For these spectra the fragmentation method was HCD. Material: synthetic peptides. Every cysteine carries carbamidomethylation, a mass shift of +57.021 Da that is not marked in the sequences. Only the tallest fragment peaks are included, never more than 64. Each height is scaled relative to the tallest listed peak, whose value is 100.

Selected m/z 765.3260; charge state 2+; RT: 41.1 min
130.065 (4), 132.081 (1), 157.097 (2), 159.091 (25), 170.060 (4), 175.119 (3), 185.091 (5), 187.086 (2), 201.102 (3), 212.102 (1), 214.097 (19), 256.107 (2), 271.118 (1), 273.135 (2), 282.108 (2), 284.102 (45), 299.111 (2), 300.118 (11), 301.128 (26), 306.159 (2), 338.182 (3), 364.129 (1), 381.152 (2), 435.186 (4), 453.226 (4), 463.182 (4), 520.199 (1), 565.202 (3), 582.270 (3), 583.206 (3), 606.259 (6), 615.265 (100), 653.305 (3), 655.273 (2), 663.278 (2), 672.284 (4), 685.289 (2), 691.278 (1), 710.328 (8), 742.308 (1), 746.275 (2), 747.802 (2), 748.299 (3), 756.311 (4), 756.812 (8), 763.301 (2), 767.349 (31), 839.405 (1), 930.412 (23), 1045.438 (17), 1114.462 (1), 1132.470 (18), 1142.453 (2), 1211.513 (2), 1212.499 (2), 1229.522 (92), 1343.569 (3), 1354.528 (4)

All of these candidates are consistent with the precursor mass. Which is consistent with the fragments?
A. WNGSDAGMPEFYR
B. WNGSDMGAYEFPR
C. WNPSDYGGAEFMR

Option C: WNPSDYGGAEFMR.

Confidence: 99%
Peak annotations: y11^2 at 615.265 | y11 at 1229.522 | b2-17 at 284.102 | y7 at 767.349 | b2 at 301.128 | Imm-W at 159.091 | y8 at 930.412 | y10 at 1132.470 | y9 at 1045.438 | PSD internal at 300.118 | y6 at 710.328 | precursor-17^2 at 756.812 | y11-18^2 at 606.259 | PS internal at 185.091 | y3 at 453.226 | PSDY internal at 463.182 | y12^2 at 672.284 | y12 at 1343.569 | y1 at 175.119 | y4 at 582.270 | y5 at 653.305 | y2 at 306.159 | PS-28 internal at 157.097 | PSD-18 internal at 282.108 | a2 at 273.135 | y11-17 at 1212.499 | b3-17 at 381.152 | y12-18^2 at 663.278 | y11-18 at 1211.513 | b6 at 763.301 | b6-17 at 746.275 | y10-18 at 1114.462 | NP internal at 212.102 | PSDYG internal at 520.199